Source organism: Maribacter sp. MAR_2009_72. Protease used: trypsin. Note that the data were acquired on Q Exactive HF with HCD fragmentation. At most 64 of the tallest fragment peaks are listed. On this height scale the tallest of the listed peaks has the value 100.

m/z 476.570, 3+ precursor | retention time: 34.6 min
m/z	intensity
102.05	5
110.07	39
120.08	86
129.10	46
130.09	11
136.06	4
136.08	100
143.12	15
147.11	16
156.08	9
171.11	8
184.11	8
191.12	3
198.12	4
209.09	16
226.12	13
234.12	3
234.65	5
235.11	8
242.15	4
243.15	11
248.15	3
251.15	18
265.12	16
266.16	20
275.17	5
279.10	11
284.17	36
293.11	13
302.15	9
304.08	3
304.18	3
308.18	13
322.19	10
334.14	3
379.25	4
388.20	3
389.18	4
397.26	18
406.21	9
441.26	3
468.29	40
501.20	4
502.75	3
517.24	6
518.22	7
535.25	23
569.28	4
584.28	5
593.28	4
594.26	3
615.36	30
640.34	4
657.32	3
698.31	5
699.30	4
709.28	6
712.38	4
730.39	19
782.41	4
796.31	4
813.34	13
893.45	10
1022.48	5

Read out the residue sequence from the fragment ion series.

Precursor neutral mass is 1426.688 Da (m/z 476.570, charge state 3+).

From the C-terminus, the y series, with water plus one proton (19.018) as its origin:
y1 147.11: +128.09 = K
y2 284.17: +137.06 = H
y3 397.26: +113.09 = L/I
y4 468.29: +71.03 = A
y5 615.36: +147.07 = F
y6 730.39: +115.03 = D
y7 893.45: +163.06 = Y
MH+ minus the last y ion: 534.25 = a stretch that the mass alone does not identify

Series: b; read from: N-terminus; start: a proton (1.007):
b2 243.15: +242.14 = a gap consistent with E + L/I, or K + N
b3 406.21: +163.06 = Y
b4 535.25: +129.04 = E
b5 698.31: +163.06 = Y
b6 813.34: +115.03 = D

The steps fix <242.14>YEYDFALHK, where a mass stands for residues that they leave open. Mass does not tell L from I, so L stands for either.

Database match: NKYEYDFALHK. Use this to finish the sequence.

- NK: calculated 242.138, observed 242.14
The peptide's calculated mass is 1426.688 Da.

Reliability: 0.99
Assigned peaks:
147.11,y1+
284.17,y2+
397.26,y3+
468.29,y4+
234.65,y4++
615.36,y5+
308.18,y5++
730.39,y6+
893.45,y7+
593.28,y9++
657.32,y10++
243.15,b2+
406.21,b3+
535.25,b4+
698.31,b5+
813.34,b6+
129.10,y1-H2O+
130.09,y1-NH3+
266.16,y2-H2O+
379.25,y3-H2O+
712.38,y6-H2O+
502.75,y8-H2O++
584.28,y9-H2O++
226.12,b2-NH3+
388.20,b3-H2O+
389.18,b3-NH3+
517.24,b4-H2O+
518.22,b4-NH3+
796.31,b6-NH3+
251.15,int LH
265.12,int YE-CO
279.10,int YD
293.11,int YE
322.19,int ALH
334.14,int DFA
102.05,imm. E
110.07,imm. H
120.08,imm. F
136.08,imm. Y